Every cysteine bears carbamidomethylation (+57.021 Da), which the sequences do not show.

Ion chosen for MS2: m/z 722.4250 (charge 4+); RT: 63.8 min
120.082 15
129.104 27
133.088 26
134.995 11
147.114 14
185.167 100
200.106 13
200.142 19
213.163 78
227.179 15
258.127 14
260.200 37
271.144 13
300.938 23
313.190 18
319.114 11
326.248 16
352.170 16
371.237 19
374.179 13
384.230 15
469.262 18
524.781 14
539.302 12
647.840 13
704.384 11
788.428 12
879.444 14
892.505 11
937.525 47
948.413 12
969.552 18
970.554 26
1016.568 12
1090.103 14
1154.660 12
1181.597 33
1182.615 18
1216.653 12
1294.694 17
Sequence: VLLAQALFGKPDILLLDEPTNHLDLK (prob. 90%)
Monoisotopic mass: 2885.6266 Da | Share of listed intensity explained: 61% | Backbone bonds with an ion: 9 of 25 | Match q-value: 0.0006 | Residues whose order the peaks leave open: V1-L2, A4-L14, D17-E18, P19-N21, H22-D24
Peak labels:
- immonium F, 120.082
- y1-H2O, 129.104
- y1, 147.114
- a2, 185.167
- internal AQ, 200.106
- b2, 213.163
- internal LL, 227.179
- y2, 260.200
- internal AQA, 271.144
- y5^2, 313.190
- b3, 326.248
- internal LAQA, 384.230
- y8^2, 469.262
- y9-H2O^2, 524.781
- y11^2, 647.840
- y12^2, 704.384
- y8, 937.525
- y10, 1181.597
- y11, 1294.694

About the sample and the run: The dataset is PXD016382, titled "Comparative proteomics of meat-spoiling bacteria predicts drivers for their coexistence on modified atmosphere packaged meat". Sample details: material: bacterial cells; medium: meat simulation medium; time: exponential growth phase. The proteins were cleaved with trypsin. Mass spectrometer: Q Exactive HF-X. Fragmentation method: HCD.